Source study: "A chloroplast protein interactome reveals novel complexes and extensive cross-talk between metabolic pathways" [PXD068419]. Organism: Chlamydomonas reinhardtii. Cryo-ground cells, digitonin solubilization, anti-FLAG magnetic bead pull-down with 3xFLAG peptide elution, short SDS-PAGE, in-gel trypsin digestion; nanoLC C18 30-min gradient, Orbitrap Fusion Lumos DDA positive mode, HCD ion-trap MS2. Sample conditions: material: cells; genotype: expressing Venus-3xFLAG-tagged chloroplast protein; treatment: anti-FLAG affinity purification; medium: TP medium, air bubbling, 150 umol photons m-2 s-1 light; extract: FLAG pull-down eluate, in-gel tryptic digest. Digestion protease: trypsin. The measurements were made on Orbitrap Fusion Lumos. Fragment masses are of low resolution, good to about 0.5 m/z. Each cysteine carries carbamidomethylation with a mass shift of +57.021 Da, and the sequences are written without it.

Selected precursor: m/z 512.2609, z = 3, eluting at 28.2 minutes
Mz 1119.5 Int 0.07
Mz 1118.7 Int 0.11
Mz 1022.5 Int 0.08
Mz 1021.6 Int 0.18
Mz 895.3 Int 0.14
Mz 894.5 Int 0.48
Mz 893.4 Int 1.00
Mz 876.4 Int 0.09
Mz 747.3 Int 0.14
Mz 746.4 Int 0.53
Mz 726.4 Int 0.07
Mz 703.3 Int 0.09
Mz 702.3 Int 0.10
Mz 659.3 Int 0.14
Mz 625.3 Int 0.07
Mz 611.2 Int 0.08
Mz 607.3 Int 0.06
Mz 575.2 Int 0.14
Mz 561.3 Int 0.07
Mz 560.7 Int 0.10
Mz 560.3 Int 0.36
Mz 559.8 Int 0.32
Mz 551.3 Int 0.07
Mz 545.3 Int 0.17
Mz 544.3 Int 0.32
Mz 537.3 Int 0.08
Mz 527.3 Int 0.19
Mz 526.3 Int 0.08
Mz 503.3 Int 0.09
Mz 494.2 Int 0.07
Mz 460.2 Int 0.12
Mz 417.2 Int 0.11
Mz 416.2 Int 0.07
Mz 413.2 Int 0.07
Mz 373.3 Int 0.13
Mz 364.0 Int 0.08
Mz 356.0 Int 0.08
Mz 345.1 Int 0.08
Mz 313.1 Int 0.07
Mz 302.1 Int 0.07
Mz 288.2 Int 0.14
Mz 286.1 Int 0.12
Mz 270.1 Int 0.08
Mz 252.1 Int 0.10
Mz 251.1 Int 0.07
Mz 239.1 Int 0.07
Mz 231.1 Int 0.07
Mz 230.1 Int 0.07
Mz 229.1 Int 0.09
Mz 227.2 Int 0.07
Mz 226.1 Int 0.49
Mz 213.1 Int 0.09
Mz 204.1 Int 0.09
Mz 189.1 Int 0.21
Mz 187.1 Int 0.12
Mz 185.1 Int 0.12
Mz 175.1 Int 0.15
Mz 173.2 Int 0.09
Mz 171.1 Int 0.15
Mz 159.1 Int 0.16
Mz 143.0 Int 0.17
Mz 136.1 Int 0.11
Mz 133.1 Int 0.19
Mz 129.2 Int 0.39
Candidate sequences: {"MGLDPKFSDQQLR": "high, 99%"}
Formula: C66H107N19O21S
Calculated monoisotopic mass: 1533.7610 Da
Mass error: -0.1 ppm
Share of listed intensity explained: 49%
Bond coverage: 12 of 12
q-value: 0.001
From protein: Ribosomal protein (CHLRE_02g088900v5, A8I8Z4)
Position in protein: 108-120
Protein's organism: Chlamydomonas reinhardtii
Annotated peaks:
Mz 1119.5 Int 0.07 (b10)
Mz 1118.7 Int 0.11 (y9)
Mz 1022.5 Int 0.08 (y8 isotope)
Mz 1021.6 Int 0.18 (y8)
Mz 895.3 Int 0.14 (?)
Mz 894.5 Int 0.48 (y7 isotope)
Mz 893.4 Int 1.00 (y7)
Mz 876.4 Int 0.09 (b8)
Mz 747.3 Int 0.14 (y6 isotope)
Mz 746.4 Int 0.53 (y6)
Mz 726.4 Int 0.07 (?)
Mz 703.3 Int 0.09 (?)
Mz 702.3 Int 0.10 (y12 2+)
Mz 659.3 Int 0.14 (y5)
Mz 625.3 Int 0.07 (b6-NH3)
Mz 611.2 Int 0.08 (?)
Mz 607.3 Int 0.06 (?)
Mz 575.2 Int 0.14 (?)
Mz 561.3 Int 0.07 (?)
Mz 560.7 Int 0.10 (?)
Mz 560.3 Int 0.36 (?)
Mz 559.8 Int 0.32 (y9 2+)
Mz 551.3 Int 0.07 (?)
Mz 545.3 Int 0.17 (?)
Mz 544.3 Int 0.32 (y4)
Mz 537.3 Int 0.08 (?)
Mz 527.3 Int 0.19 (y4-NH3)
Mz 526.3 Int 0.08 (y4-H2O)
Mz 503.3 Int 0.09 (?)
Mz 494.2 Int 0.07 (?)
Mz 460.2 Int 0.12 (?)
Mz 417.2 Int 0.11 (b4)
Mz 416.2 Int 0.07 (y3)
Mz 413.2 Int 0.07 (?)
Mz 373.3 Int 0.13 (?)
Mz 364.0 Int 0.08 (?)
Mz 356.0 Int 0.08 (?)
Mz 345.1 Int 0.08 (?)
Mz 313.1 Int 0.07 (?)
Mz 302.1 Int 0.07 (b3)
Mz 288.2 Int 0.14 (y2)
Mz 286.1 Int 0.12 (?)
Mz 270.1 Int 0.08 (?)
Mz 252.1 Int 0.10 (?)
Mz 251.1 Int 0.07 (?)
Mz 239.1 Int 0.07 (?)
Mz 231.1 Int 0.07 (?)
Mz 230.1 Int 0.07 (?)
Mz 229.1 Int 0.09 (?)
Mz 227.2 Int 0.07 (?)
Mz 226.1 Int 0.49 (?)
Mz 213.1 Int 0.09 (?)
Mz 204.1 Int 0.09 (?)
Mz 189.1 Int 0.21 (b2)
Mz 187.1 Int 0.12 (?)
Mz 185.1 Int 0.12 (?)
Mz 175.1 Int 0.15 (y1)
Mz 173.2 Int 0.09 (?)
Mz 171.1 Int 0.15 (b2-H2O)
Mz 159.1 Int 0.16 (?)
Mz 143.0 Int 0.17 (?)
Mz 136.1 Int 0.11 (?)
Mz 133.1 Int 0.19 (?)
Mz 129.2 Int 0.39 (?)